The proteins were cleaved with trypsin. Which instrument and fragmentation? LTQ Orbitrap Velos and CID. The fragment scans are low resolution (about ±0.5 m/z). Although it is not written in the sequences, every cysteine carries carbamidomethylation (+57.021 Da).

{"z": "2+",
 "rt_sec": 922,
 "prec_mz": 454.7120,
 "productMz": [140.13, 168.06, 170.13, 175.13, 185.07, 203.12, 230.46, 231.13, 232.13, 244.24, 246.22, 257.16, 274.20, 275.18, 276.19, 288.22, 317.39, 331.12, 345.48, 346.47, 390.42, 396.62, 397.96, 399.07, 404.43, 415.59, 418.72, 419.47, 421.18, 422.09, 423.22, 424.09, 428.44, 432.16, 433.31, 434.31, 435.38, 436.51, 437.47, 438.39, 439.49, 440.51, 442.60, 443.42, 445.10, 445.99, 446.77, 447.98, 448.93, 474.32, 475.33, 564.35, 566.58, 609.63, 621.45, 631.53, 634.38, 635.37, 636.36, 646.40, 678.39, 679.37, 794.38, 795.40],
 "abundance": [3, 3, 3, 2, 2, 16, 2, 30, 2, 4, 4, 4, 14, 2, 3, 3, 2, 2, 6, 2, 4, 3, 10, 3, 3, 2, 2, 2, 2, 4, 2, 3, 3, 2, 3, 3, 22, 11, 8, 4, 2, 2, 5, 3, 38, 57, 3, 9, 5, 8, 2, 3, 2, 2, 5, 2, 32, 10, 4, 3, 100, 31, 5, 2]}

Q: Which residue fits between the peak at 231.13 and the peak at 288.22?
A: The spacing of 57.09 matches glycine (G), whose residue mass is 57.02.

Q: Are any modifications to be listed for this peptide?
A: No modifications to list.

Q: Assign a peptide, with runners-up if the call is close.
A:
1. TEGGEPYR (confidence 99%)

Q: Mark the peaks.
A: 435.38 [y3] | 564.35 [y4] | 621.45 [y5] | 678.39 [y6] | 231.13 [b2] | 288.22 [b3] | 474.32 [b5] | 203.12 [a2] | 445.99 [precursor-H2O 2+] | 475.33 [b5 M+1] | 679.37 [y6 M+1]

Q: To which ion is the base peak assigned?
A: Identity of m/z 678.39: y6 - the last 6 residues (GGEPYR), charge 1+.

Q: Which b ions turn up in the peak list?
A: b2, b3 and b5.